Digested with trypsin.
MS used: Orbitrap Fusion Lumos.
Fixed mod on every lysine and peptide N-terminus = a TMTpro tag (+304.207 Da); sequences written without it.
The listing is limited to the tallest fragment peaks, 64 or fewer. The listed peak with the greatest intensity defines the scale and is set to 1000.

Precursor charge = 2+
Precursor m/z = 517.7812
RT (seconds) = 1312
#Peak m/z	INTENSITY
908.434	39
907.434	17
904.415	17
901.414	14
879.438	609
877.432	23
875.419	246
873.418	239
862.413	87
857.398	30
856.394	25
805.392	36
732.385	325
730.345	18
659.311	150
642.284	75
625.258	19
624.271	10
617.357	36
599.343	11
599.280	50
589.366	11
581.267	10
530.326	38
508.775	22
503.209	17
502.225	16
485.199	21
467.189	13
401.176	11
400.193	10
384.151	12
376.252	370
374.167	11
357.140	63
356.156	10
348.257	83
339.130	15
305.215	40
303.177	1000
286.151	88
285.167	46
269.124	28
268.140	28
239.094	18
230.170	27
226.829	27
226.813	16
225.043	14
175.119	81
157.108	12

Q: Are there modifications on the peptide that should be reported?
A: The answer is no.

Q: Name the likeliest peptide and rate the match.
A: APGSDQR
Reliability: 98%

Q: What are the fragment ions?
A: 157.108 = y1-H2O | 175.119 = y1 | 285.167 = y2-H2O | 286.151 = y2-NH3 | 303.177 = y2 | 305.215 = intact tag | 348.257 = a1 | 357.140 = internal-PGSD | 376.252 = b1 | 400.193 = y3-H2O | 401.176 = y3-NH3 | 485.199 = internal-PGSDQ | 508.775 = precursor-H2O++ | 530.326 = b3 | 589.366 = a4 | 599.343 = b4-H2O | 617.357 = b4 | 642.284 = y6-NH3 | 659.311 = y6 | 732.385 = b5

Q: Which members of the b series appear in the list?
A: b1, b3, b4 and b5.

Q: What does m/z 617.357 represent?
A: The ion at m/z 617.357 is b4, corresponding to the first 4 residues (APGS), charge 1+.